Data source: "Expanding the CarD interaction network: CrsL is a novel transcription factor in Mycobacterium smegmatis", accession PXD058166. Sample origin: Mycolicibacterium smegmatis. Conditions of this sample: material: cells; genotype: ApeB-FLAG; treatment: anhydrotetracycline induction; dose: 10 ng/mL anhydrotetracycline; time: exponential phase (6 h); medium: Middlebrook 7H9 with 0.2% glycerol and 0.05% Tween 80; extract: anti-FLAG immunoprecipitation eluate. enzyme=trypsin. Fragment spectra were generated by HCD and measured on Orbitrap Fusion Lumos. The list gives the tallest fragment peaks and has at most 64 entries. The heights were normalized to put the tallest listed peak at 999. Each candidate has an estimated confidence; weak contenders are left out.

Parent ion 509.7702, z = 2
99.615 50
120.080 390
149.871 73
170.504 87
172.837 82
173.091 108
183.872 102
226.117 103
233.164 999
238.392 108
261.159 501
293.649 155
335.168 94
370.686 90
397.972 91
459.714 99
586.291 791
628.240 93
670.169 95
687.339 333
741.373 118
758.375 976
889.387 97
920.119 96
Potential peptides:
  LFATPQEGR, probability 0.90
Mods: none
Chemical formula: C45H71N13O14
Error: +1.5 ppm
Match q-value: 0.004
Protein match: DNA topoisomerase 1 (topA, A0R5D9)
Species: Mycolicibacterium smegmatis
Residues the ladder does not order: L1-F2, P5-R9
Explained peaks: 586.291 (y5); 293.649 (y5 2+); 687.339 (y6 +T); 758.375 (y7 +A); 261.159 (b2 +LF); 335.168 (y6-H2O 2+); 370.686 (y7-H2O 2+); 233.164 (a2); 173.091 (int(AT)); 226.117 (int(PQ)); 120.080 (Imm-F)